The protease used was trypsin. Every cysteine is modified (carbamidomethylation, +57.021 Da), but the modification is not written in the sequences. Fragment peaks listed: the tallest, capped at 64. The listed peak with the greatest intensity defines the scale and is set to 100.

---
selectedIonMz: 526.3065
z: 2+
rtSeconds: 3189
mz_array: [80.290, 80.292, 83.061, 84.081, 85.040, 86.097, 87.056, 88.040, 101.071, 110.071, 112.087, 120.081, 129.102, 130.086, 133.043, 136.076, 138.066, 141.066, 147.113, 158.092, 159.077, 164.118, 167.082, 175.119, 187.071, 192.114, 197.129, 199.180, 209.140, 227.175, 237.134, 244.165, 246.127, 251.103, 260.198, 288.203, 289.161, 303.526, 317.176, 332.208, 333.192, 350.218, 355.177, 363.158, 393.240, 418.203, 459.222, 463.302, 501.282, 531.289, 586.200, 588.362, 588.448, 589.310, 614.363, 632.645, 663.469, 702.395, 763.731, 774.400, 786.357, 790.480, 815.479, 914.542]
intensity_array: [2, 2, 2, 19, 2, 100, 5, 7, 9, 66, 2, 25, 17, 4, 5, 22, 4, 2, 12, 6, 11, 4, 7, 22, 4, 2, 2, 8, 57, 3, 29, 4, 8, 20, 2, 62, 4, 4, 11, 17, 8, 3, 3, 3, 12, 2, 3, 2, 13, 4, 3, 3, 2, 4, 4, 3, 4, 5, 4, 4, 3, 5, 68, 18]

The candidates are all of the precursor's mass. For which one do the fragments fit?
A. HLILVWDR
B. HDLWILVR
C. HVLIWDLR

C

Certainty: 0.99
Ion assignments:
imm. L/I: 86.097
imm. D: 88.040
imm. H: 110.071
imm. R-NH3: 112.087
y1-NH3+: 158.092
y1+: 175.119
int(LI-CO): 199.180
a2+: 209.140
int(LI): 227.175
b2+: 237.134
y2+: 288.203
b3-H2O+: 332.208
b3+: 350.218
b4+: 463.302
y4+: 589.310
y5+: 702.395
y6+: 815.479
y7+: 914.542